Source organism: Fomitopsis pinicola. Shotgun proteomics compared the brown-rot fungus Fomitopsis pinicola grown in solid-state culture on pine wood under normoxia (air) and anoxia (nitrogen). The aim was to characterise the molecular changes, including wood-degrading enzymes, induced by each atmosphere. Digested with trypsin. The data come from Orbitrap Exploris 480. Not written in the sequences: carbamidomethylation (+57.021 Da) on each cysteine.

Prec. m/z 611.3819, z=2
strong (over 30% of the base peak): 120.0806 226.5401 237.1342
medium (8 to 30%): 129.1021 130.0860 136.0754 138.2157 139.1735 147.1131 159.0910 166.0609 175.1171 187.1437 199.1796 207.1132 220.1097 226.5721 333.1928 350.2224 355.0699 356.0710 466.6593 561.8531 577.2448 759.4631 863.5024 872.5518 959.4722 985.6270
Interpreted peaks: 147.11 y1, 759.46 y7, 872.55 y8, 985.63 y9, 561.85 y10++, 237.13 b2, 350.22 b3, 863.50 b8, 129.10 y1-H2O, 130.09 y1-NH3
Rank 1: VHLLTLDALVK (high, 99%)
Mods: none | Formula: C57H100N14O15 | Theoretical neutral mass: 1220.7493 Da | Precursor mass error: -0.0 ppm | Bond coverage: 6 of 10 | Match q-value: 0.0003 | Observed mass: 1220.749 Da